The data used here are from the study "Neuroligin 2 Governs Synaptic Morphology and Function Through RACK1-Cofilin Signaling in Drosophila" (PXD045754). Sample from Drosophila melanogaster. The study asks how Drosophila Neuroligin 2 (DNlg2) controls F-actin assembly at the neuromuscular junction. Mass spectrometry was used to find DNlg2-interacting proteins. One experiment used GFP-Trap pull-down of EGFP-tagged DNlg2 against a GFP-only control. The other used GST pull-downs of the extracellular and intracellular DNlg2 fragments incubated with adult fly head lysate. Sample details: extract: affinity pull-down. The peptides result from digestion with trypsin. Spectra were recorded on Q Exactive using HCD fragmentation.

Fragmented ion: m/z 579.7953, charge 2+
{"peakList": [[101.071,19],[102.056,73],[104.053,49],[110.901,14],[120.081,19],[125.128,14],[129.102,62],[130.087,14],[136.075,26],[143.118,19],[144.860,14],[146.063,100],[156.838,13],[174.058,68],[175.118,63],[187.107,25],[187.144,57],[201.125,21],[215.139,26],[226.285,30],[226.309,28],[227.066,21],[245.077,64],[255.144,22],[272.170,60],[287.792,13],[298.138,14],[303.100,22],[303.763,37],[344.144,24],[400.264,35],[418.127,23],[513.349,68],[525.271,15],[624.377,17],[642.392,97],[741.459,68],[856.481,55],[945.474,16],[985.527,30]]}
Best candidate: [+42.0106]-MEDVEIKPR - 99%
Chemical formula: C49H83N13O17S | Mass error: +0.9 ppm | Species: Drosophila melanogaster | Neutral mass: 1157.576 Da | Stretches of unproven order: none
Peak annotations: 175.118: y1+ +R; 272.170: y2+ +P; 400.264: y3+ +K; 513.349: y4+ +I; 642.392: y5+ +E; 741.459: y6+ +V; 856.481: y7+ +D; 985.527: y8+ +E; 174.058: b1+ +[+42.0106]-M; 303.100: b2+ +E; 418.127: b3+ +D; 255.144: y2-NH3+; 624.377: y5-H2O+; 146.063: a1+; 227.066: internal ED-H2O; 245.077: internal ED; 344.144: internal EDV; 102.056: immonium E; 104.053: immonium M